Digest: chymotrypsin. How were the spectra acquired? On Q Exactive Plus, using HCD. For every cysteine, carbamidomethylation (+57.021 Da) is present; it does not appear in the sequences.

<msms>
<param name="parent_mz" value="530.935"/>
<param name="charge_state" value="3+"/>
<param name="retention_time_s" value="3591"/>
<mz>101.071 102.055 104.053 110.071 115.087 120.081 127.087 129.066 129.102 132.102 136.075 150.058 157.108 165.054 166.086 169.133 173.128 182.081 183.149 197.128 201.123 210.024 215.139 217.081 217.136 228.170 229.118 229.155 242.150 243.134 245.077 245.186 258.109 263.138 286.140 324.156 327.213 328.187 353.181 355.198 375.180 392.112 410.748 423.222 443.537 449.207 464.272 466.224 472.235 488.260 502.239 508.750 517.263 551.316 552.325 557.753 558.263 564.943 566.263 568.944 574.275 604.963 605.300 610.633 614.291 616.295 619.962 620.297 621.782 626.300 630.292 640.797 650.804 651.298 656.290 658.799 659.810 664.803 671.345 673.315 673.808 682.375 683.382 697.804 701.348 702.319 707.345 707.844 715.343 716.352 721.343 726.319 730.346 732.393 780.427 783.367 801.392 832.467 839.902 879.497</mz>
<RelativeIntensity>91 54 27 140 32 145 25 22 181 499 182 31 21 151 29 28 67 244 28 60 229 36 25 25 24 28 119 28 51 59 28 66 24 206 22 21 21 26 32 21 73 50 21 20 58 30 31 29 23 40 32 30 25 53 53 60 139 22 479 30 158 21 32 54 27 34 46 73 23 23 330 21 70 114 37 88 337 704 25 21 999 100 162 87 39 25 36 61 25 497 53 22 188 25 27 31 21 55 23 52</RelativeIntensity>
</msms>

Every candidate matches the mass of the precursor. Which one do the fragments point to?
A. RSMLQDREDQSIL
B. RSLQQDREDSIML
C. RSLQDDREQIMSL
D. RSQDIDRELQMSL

It's A: RSMLQDREDQSIL. Series b and y, matched ions: 9 for A, 3 for B, 3 for C and 3 for D.

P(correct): 0.99
Annotated peaks: y(1) at 132.102; y(2) at 245.186; b(3) at 375.180; b(4) at 488.260; b(8)++ at 508.750; b(9)++ at 566.263; b(10)++ at 630.292; b(11)++ at 673.808; b(12)++ at 730.346; b(9)-NH3++ at 557.753; b(10)-NH3++ at 621.782; b(11)-H2O++ at 664.803; b(12)-H2O++ at 721.343; imm(Q) at 101.071; imm(E) at 102.055; imm(M) at 104.053